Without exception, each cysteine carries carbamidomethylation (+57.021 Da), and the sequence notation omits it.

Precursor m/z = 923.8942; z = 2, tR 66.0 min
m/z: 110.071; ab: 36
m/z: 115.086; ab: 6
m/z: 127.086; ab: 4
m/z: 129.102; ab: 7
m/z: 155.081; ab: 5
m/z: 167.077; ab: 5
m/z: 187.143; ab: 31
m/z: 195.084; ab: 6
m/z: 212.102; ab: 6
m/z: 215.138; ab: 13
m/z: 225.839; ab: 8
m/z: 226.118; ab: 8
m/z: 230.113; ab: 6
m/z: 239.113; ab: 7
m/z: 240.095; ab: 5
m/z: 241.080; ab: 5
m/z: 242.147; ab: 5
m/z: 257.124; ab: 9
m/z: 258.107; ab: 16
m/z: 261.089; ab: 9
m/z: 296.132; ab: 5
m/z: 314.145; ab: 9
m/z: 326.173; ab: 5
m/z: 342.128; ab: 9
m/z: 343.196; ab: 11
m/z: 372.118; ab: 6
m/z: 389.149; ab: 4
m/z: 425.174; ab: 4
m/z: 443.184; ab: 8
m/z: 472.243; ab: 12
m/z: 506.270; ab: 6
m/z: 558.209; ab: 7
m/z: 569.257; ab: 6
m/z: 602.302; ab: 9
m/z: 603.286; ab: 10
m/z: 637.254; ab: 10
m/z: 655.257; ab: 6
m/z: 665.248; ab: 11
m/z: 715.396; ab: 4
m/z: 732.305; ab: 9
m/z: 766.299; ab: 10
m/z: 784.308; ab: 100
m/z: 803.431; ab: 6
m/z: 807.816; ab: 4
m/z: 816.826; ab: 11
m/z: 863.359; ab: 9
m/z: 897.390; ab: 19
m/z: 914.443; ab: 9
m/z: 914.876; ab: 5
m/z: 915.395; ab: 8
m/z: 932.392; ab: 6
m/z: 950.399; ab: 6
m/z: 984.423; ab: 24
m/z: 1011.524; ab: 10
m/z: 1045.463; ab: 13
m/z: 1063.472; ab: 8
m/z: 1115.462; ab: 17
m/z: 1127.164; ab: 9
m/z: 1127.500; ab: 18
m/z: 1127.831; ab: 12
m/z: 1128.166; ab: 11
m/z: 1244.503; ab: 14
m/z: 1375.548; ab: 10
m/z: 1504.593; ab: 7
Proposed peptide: TLQEMEMSLPEDEGHT [99%]
PTMs: none
Elemental formula: C75H119N19O31S2
Precursor error: -1.2 ppm
Share of listed intensity explained: 69%
Bond coverage: 12 of 15
Protein match: Bromodomain-containing protein 7 (BRD7, Q9NPI1)
Location: 475-490
Organism: Homo sapiens
Termini: one end was not made by the enzyme
Interpreted peaks:
m/z 110.071: Imm-H
m/z 187.143: a2
m/z 215.138: b2
m/z 230.113: int(QE-28)
m/z 239.113: y2-18
m/z 242.147: int(LQ)
m/z 257.124: y2
m/z 258.107: int(QE)
m/z 261.089: int(EM)
m/z 296.132: y3-18
m/z 314.145: y3
m/z 326.173: b3-17
m/z 342.128: int(PED)
m/z 343.196: b3
m/z 389.149: int(QEM)
m/z 425.174: y4-18
m/z 443.184: y4
m/z 472.243: b4
m/z 558.209: y5
m/z 665.248: int(PEDEGH)
m/z 766.299: y7-18
m/z 784.308: y7
m/z 807.816: y14-18^2
m/z 816.826: y14^2
m/z 863.359: b7
m/z 897.390: y8
m/z 932.392: b8-18
m/z 950.399: b8
m/z 984.423: y9
m/z 1045.463: b9-18
m/z 1063.472: b9
m/z 1115.462: y10
m/z 1244.503: y11
m/z 1375.548: y12
m/z 1504.593: y13

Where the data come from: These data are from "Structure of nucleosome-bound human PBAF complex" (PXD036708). Organism(s): Homo sapiens. Sample conditions: strain: Expi293F; material: purified recombinant PBAF complex bound to acetylated nucleosome; treatment: DSS cross-linking with ADP-BeF3. Digestion was done with trypsin. Note that the data were acquired on Q Exactive with HCD fragmentation.